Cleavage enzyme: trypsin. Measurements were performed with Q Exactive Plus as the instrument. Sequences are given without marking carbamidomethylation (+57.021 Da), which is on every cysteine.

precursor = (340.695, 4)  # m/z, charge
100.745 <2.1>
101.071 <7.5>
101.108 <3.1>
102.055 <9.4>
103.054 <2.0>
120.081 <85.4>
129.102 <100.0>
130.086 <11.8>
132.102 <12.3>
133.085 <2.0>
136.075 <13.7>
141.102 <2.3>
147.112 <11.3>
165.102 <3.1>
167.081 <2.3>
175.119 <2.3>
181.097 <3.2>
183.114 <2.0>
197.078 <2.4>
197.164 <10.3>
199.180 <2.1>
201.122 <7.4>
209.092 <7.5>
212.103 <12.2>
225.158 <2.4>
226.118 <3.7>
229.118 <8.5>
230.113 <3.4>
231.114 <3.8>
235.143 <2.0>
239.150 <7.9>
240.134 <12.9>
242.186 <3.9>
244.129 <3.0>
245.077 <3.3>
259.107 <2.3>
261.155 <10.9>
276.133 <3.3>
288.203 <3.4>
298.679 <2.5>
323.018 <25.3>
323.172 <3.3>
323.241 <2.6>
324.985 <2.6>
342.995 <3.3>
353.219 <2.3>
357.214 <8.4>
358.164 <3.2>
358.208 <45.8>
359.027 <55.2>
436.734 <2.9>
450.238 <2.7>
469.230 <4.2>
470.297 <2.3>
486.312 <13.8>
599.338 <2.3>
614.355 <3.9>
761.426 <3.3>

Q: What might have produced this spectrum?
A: LKLDEFQKPNK (0.99)

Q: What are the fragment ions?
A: 101.071: imm(Q), 101.108: imm(K), 102.055: imm(E), 120.081: imm(F), 129.102: y1-H2O, 130.086: y1-NH3, 147.112: y1, 225.158: b2-NH3, 235.143: y4-NH3++, 242.186: b2, 244.129: y2-NH3, 261.155: y2, 357.214: int(KLD), 358.208: y3, 436.734: y7-H2O++, 470.297: b4, 599.338: b5, 614.355: y5, 761.426: y6

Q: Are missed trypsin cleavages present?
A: 1, on the C-terminal side of K2.

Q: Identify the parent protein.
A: Calcyclin binding protein, putative (PBANKA_1452600, A0A509ASA4), residues 46 to 56.

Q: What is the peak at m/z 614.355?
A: m/z 614.355 is due to y5, that is, the last 5 residues (QKPNK), charge 1+.